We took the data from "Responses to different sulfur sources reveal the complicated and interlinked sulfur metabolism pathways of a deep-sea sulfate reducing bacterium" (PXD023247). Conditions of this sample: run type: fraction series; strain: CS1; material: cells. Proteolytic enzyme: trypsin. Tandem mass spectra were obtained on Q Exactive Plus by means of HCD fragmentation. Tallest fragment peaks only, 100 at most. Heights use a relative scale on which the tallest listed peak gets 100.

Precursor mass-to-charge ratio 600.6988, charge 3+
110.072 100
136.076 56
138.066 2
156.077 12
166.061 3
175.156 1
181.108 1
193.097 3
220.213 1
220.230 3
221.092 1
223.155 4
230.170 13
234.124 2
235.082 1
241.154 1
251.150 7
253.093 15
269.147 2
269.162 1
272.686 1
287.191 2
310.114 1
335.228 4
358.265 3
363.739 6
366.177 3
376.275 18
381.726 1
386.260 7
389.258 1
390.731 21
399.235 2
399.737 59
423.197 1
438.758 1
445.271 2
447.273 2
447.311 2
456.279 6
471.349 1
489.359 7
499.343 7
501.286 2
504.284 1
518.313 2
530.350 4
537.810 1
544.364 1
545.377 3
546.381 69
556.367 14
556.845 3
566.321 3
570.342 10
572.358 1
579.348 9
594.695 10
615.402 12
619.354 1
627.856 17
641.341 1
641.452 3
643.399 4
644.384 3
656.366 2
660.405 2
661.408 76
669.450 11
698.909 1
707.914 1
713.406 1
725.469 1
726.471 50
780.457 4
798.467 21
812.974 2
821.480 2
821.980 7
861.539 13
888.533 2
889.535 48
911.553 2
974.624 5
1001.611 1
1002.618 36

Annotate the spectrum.
H immonium 110.072; Y immonium 136.076; GY-CO internal 193.097; GY internal 221.092; LH-CO internal 223.155; intact tag 230.170; LH internal 251.150; HN[Deamidated] internal 253.093; b(1) 287.191; HN[Deamidated]G internal 310.114; a(2) 358.265; LHN[Deamidated] internal 366.177; y(1) 376.275; b(2) 386.260; y(5)++ 399.737; LHN[Deamidated]G internal 423.197; y(6)++ 456.279; a(3) 471.349; y(2) 489.359; b(3) 499.343; y(7)++ 537.810; y(3) 546.381; b(4) 556.367; y(8)++ 566.321; b(9)++ 570.342; parent-H2O+++ 594.695; b(10)++ 627.856; a(5) 641.452; y(4)-H2O 643.399; y(4)-NH3 644.384; b(11)++ 656.366; y(4) 661.408; b(5) 669.450; y(11)++ 707.914; b(6) 726.471; y(5) 798.467; a(7) 861.539; b(7) 889.535; y(6) 911.553; a(8) 974.624; b(8) 1002.618

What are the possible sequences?
[TMT6plex]-GVLGLGYLHN[Deamidated]GLK[TMT6plex]
P(correct): 0.99

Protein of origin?
C4-dicarboxylate ABC transporter (DQK91_02275, A0A6P1ZQB6), residues 138 to 150.

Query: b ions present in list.
b1, b2, b3, b4, b5, b6, b7, b8, b9, b10 and b11.